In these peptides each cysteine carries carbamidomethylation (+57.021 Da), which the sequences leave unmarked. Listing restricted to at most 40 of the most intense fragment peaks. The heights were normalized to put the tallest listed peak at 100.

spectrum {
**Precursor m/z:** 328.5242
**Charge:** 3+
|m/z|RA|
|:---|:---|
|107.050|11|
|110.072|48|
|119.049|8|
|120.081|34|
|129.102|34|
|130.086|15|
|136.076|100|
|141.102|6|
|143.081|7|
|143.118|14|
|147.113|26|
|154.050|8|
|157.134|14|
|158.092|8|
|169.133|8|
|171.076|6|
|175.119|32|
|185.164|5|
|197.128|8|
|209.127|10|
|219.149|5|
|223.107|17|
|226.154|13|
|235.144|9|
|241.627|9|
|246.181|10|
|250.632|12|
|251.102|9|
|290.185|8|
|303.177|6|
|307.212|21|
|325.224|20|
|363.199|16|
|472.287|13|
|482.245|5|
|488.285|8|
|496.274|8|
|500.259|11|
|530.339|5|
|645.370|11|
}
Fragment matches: y1 +K = 147.113 | y2 +V = 246.181 | y4 +SY = 496.274 | b2 +KP = 226.154 | b3 +V = 325.224 | b4 +Y = 488.285 | y1-H2O = 129.102 | y1-NH3 = 130.086 | b2-NH3 = 209.127 | b3-H2O = 307.212 | Imm-Y = 136.076
First choice: KPVYSYVK
Estimated confidence: 98%
Not ruled out: none found
PTMs: none
Molecular formula: C48H74N10O12
Mass error: +2.0 ppm
Bonds covered: 5 of 7
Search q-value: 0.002
Taxon: Neurospora crassa
Neutral mass: 982.551 Da
Order not shown by the fragments: K1-P2, S5-Y6

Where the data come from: Sample: Neurospora crassa. Sample details: strain: FGSC 2489; genotype: wild type; medium: Vogel's salts, pre-grown on 2% sucrose; treatment: glucomannodextrins; dose: 2 mM; time: 2 minute. The peptides come from proteins digested with trypsin. The peptides were measured on Q Exactive.